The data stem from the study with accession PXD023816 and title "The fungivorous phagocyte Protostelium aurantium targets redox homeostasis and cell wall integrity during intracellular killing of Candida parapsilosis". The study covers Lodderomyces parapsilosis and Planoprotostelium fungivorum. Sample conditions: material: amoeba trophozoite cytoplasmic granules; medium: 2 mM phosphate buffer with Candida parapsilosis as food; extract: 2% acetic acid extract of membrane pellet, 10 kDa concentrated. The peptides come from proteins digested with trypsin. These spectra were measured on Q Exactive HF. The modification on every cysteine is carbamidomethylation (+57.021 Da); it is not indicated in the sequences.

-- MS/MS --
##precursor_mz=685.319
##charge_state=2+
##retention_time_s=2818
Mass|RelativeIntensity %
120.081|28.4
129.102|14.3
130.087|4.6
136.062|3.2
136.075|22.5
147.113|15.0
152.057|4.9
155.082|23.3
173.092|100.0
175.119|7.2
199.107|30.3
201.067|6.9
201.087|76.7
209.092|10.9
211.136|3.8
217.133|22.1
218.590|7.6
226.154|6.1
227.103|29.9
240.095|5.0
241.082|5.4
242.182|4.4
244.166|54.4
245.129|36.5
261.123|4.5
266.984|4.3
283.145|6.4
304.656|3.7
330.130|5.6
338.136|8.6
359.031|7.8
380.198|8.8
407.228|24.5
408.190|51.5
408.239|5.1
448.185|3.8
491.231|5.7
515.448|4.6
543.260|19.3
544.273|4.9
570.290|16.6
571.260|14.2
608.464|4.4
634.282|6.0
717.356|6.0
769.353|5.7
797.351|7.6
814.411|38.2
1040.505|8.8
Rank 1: AEEPEPFYYPK, 99%
Elemental formula: C66H88N12O20
Explained intensity: 78%
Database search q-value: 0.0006
Precursor neutral mass: 1368.623 Da
Identified fragments:
y1 147.113
y2 244.166
y3 407.228
y4 570.290
y5 717.356
y6 814.411
y8 1040.505
b2 201.087
b3 330.130
y1-H2O 129.102
y1-NH3 130.087
y2-H2O 226.154
a2 173.092
int(EP-CO) 199.107
int(EP-H2O) 209.092
int(PF-CO) 217.133
int(EP) 227.103
int(PF) 245.129
int(YP) 261.123
int(PFY) 408.190
int(PEPFY) 634.282
int(PEPFYY) 797.351
immonium F 120.081
immonium Y 136.075